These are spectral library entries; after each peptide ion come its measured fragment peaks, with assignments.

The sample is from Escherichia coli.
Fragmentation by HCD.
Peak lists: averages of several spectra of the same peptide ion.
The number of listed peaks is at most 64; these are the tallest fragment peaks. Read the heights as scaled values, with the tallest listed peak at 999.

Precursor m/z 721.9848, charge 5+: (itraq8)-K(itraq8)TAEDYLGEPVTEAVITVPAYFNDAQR
1081.511, 746 [y9]
1057.068, 95 [b14++]
984.458, 157 [y8]
913.419, 243 [y7]
906.506, 139 [b11++]
864.473, 102
808.445, 999 [b9++]
807.946, 95
794.448, 150
781.436, 94
750.357, 251 [y6]
743.923, 366 [b8++]
715.413, 304 [b7++]
691.823, 166
658.870, 519 [b6++]
644.872, 107
603.289, 219 [y5]
597.328, 179 [internal PVTEAV]
577.338, 743 [b5++]
541.259, 236 [y9++]
538.352, 160
498.260, 150 [internal PVTEA]
451.318, 435
434.255, 94
404.280, 92
381.158, 100
374.217, 241 [y3]
332.163, 107 [internal PAY]
323.222, 130
305.211, 206 [cleaved tag]
302.136, 186 [internal TAE]
298.178, 124 [internal PVT]
280.167, 282 [internal PVT-H2O]
259.094, 172
257.094, 100
255.088, 357
231.098, 156 [internal TE]
223.202, 109
221.195, 105
219.195, 386
215.140, 101 [internal IT]
213.088, 125 [internal TE-H2O]
205.191, 123
205.122, 263
203.185, 101
203.122, 164
201.184, 321
197.130, 269 [internal PV]
187.073, 159 [internal GE]
175.120, 205 [y1]
169.135, 289 [internal PV-CO]
169.098, 364 [internal PA]
166.103, 156
159.092, 118
149.117, 98
147.109, 158
145.100, 117
143.101, 116
141.103, 357 [internal PA-CO]
136.077, 667 [Imm-Y]
110.072, 165
104.054, 120
102.056, 322 [Imm-E]
101.072, 138 [Imm-Q]
Match confidence: 0.99

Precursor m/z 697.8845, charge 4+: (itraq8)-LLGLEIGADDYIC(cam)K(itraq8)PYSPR
977.537, 126
923.463, 263 [y13++]
864.464, 125
830.537, 555 [b5]
744.908, 140 [y9++ iso1]
744.405, 114 [y9++]
701.492, 291 [b4]
675.371, 140
668.360, 175
663.367, 115
619.326, 495 [y5]
606.334, 210 [y7++]
588.404, 655 [b3]
580.363, 150
562.354, 140
531.383, 235 [b2]
451.319, 915
440.286, 140
418.297, 605 [b1]
404.282, 253
323.223, 428
305.212, 487 [cleaved tag]
272.174, 134 [y2]
259.094, 182
233.131, 182
223.202, 289
221.196, 230
219.195, 793
215.141, 128
205.192, 296
203.185, 269
201.185, 848
197.130, 197
175.120, 308 [y1]
171.114, 164
169.135, 144
169.098, 173
166.103, 279
165.119, 124
163.112, 149
163.099, 155
162.096, 109
161.112, 145
159.093, 485
157.098, 152
155.083, 112
153.110, 116
149.118, 196
147.109, 315
145.111, 205
145.101, 318
143.119, 130
143.101, 283
141.104, 266
141.094, 169
139.088, 237
136.077, 999 [Imm-Y]
130.066, 267
129.103, 117
129.067, 140
110.072, 710
104.054, 222
102.056, 624 [Imm-E]
101.072, 259
Match confidence: 0.99

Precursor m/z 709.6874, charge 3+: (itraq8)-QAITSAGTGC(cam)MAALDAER
1251.549, 145 [y12]
1093.478, 261 [y10]
1091.600, 103 [b9]
1036.456, 189 [y9]
933.528, 198 [b7]
877.418, 183 [y8 iso1]
876.426, 370 [y8]
859.516, 271
858.500, 125 [b6-H2O]
805.472, 197 [b5]
787.461, 200 [b5-H2O]
781.436, 118
760.450, 432
745.386, 824 [y7]
718.439, 234 [b4]
700.428, 132 [b4-H2O]
674.347, 645 [y6]
647.365, 389
617.393, 553 [b3]
603.313, 418 [y5]
589.396, 96 [a3]
571.811, 110
565.361, 119
548.298, 240
545.811, 131
537.299, 109
504.307, 999 [b2]
490.227, 357 [y4]
476.311, 118 [a2]
433.270, 810 [b1]
429.754, 133
394.234, 142
385.229, 176
380.729, 104
375.200, 765 [y3]
359.723, 178
323.221, 106
309.199, 158
305.210, 222 [cleaved tag]
287.136, 103 [y2-NH3]
252.657, 126
219.194, 362
218.060, 128 [internal GC(cam)]
216.080, 98
205.191, 105
201.184, 338
198.088, 119
175.120, 697 [y1]
171.077, 193
166.102, 350
163.111, 96
163.098, 180
159.077, 245 [internal SA]
158.093, 135 [y1-NH3]
149.117, 117
147.109, 158
145.101, 175
143.100, 145
141.103, 153
139.087, 118
133.043, 348 [Imm-C(cam)]
131.082, 132 [internal SA-CO]
104.053, 286 [Imm-M]
101.072, 151 [Imm-Q]
Match confidence: 0.99

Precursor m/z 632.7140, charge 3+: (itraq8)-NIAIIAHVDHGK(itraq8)
900.584, 186 [b6]
859.493, 58 [y5]
829.550, 114 [b5]
798.441, 73
760.427, 135 [y4]
718.364, 62
716.462, 272 [b4]
645.399, 184 [y3]
626.375, 57 [b9++]
603.378, 316 [b3]
601.836, 80
555.305, 70
552.365, 50
537.296, 72
532.341, 146 [b2]
522.356, 74
519.327, 53 [b7++]
508.340, 208 [y2]
504.345, 55 [a2]
503.184, 87
488.286, 70
468.276, 70
451.318, 312 [y1]
440.281, 47
419.254, 242 [b1]
376.248, 97
373.258, 171
358.734, 49
323.203, 54 [y3++]
305.211, 161 [cleaved tag]
299.173, 51
287.107, 118
259.115, 64
253.094, 56
228.135, 55
223.202, 97
221.195, 99
219.194, 353
213.087, 67
209.141, 51
209.105, 58
205.191, 145
203.185, 138
201.184, 507
175.120, 139
166.102, 181
165.118, 87
163.112, 113
163.099, 89
161.111, 79
159.105, 56
157.098, 68
149.117, 98
147.109, 159
145.111, 92
145.101, 175
143.102, 160
141.103, 82
141.094, 81
139.087, 111
136.076, 192
130.069, 191
110.072, 999 [Imm-H]
102.056, 92
Match confidence: 0.99

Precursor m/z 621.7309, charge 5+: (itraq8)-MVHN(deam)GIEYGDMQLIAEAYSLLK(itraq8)
1086.555, 48 [b7]
898.430, 75
897.437, 130 [b13++]
840.892, 341 [b12++]
831.887, 48 [b12-H2O++]
787.409, 76 [b4]
785.872, 82
785.381, 109
776.862, 155 [b11++]
764.521, 109 [y4]
711.342, 996 [b10++]
710.838, 49
702.330, 62 [b10-H2O++]
677.490, 76 [y3]
672.383, 128 [b3]
653.828, 125 [b9++]
625.312, 103 [b8++]
611.314, 52
564.404, 468 [y2]
543.785, 332 [b7++]
535.327, 142 [b2]
479.263, 96 [b6++]
465.266, 98
451.319, 999 [y1]
450.316, 52
436.253, 121 [b1]
422.720, 144 [b5++]
394.210, 58 [b4++]
385.211, 58 [internal IAEA]
336.695, 54 [b3++]
336.121, 58 [internal YGD]
314.173, 60 [internal IAE]
307.147, 91
305.211, 89 [cleaved tag]
282.705, 99 [y2++]
272.125, 113 [internal AEA]
260.109, 81 [internal MQ]
259.095, 62
233.094, 66
227.178, 70 [internal LI]
223.202, 73
221.195, 46
219.195, 256
205.192, 71
203.185, 54
201.185, 225
201.089, 227 [internal AE]
199.182, 119 [internal LI-CO]
185.130, 91 [internal IA]
173.129, 64
173.094, 76 [internal AE-CO]
171.114, 48 [internal GI]
166.103, 122
161.112, 46
157.135, 64 [internal IA-CO]
147.110, 59
145.111, 60
145.101, 71
143.101, 73
136.077, 706 [Imm-Y]
110.072, 127 [Imm-H]
104.054, 391 [Imm-M]
102.056, 93 [Imm-E]
101.072, 198 [Imm-Q]
Match confidence: 0.99